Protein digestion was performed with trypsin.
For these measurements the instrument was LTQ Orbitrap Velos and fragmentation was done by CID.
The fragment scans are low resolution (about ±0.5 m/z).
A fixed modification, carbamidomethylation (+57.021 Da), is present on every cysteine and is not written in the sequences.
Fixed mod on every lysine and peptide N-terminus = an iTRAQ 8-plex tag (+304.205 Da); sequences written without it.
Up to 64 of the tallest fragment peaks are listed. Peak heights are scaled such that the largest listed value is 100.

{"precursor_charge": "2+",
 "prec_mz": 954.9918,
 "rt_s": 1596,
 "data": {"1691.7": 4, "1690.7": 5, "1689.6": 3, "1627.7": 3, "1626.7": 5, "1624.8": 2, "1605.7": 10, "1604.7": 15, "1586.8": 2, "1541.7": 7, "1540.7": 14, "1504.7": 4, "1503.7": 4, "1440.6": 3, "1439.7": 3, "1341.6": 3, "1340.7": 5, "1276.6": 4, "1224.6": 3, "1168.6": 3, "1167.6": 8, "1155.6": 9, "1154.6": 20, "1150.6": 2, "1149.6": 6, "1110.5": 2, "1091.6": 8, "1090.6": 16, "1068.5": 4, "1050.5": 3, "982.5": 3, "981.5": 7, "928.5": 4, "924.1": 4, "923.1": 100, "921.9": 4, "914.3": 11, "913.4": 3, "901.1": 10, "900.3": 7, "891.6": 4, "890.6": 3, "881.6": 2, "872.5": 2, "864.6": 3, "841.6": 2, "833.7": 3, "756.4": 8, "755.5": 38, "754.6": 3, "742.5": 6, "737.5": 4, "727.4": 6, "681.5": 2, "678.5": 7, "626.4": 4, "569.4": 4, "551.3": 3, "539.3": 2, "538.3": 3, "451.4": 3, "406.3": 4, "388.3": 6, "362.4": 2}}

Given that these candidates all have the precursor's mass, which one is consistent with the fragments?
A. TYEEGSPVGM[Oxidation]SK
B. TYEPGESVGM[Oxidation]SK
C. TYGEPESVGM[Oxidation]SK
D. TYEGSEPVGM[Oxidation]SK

Option C.

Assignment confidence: 0.99
Marked peaks:
406.3 b1
451.4 y1
538.3 y2
551.3 b2-H2O
569.4 b2
626.4 b3
727.4 a4
737.5 b4-H2O
742.5 y4
755.5 b4
756.4 b4 iso1
841.6 y5
928.5 y6
981.5 b6
982.5 b6 iso1
1050.5 b7-H2O
1068.5 b7
1149.6 b8-H2O
1150.6 b8-H2O iso1
1154.6 y8
1155.6 y8 iso1
1167.6 b8
1168.6 b8 iso1
1224.6 b9
1340.7 y10
1341.6 y10 iso1